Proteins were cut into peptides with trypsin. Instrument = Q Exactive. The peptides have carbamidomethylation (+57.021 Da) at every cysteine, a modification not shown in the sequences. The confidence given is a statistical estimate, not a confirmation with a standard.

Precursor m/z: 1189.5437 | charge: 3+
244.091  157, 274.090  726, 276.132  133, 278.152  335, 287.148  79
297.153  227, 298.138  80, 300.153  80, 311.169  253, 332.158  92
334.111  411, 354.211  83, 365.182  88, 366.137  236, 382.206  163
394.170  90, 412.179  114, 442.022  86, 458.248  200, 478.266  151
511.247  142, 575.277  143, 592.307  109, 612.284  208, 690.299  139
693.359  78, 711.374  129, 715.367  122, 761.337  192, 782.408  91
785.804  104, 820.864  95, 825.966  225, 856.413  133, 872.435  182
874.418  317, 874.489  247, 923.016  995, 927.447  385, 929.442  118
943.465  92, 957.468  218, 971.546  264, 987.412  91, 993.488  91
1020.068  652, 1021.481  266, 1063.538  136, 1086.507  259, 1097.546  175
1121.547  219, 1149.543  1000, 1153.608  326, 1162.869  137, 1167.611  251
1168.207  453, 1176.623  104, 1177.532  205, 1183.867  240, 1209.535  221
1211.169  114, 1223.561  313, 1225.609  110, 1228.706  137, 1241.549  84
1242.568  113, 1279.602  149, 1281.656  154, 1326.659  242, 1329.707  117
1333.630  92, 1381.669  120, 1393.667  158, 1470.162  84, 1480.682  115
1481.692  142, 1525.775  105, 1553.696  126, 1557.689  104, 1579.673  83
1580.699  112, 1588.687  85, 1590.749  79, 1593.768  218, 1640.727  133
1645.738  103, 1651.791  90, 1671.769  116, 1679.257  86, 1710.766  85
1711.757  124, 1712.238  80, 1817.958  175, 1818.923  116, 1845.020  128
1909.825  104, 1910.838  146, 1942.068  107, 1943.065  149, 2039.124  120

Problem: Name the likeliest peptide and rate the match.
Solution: FRCPEALFQPSFLGM[Oxidation]ESCGIHETTYNSIMK
Conf.: 99%

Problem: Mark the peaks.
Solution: 1149.543 b9, 1168.207 precursor-CH4SO^3+, 278.152 y2, 874.418 b7, 1223.561 y10, 1021.481 b8, 1086.507 y9, 1183.867 precursor-NH3^3+, 1209.535 y21^2+, 1121.547 a9, 957.468 y8, 1593.768 b13, 612.284 y10^2+, 1177.532 y21-CH4SO^2+, 761.337 b6, 1393.667 y12, 478.266 y4, 1910.838 b16-NH3 isotope, 575.277 b9^2+, 1481.692 b12 isotope, 511.247 b8^2+, 690.299 b5, 856.413 y7, 1640.727 y14, 1553.696 y13, 1480.682 b12, 592.307 y5, 1909.825 b16-NH3, 820.864 y14^2+, 332.158 PSF internal, 1333.630 b11, 993.488 a8, 987.412 y17^2+, 1710.766 b29^2+, 1588.687 b27^2+, 1579.673 b27-H2O^2+, 298.138 PEA internal, 287.148 b2-NH3

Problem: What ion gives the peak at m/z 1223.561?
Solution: The peak at m/z 1223.561 is y10: the last 10 residues (HETTYNSIMK), charge 1+.

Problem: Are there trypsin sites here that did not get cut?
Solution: Number missed: 1, directly after R2.

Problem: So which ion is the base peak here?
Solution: m/z 1149.543, ion b9, the first 9 residues (FRCPEALFQ), charge 1+.

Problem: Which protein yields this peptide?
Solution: Actin gamma 1 (actb2, A0A671WC55), residues 285 to 314; number of other genes with the same peptide: 2.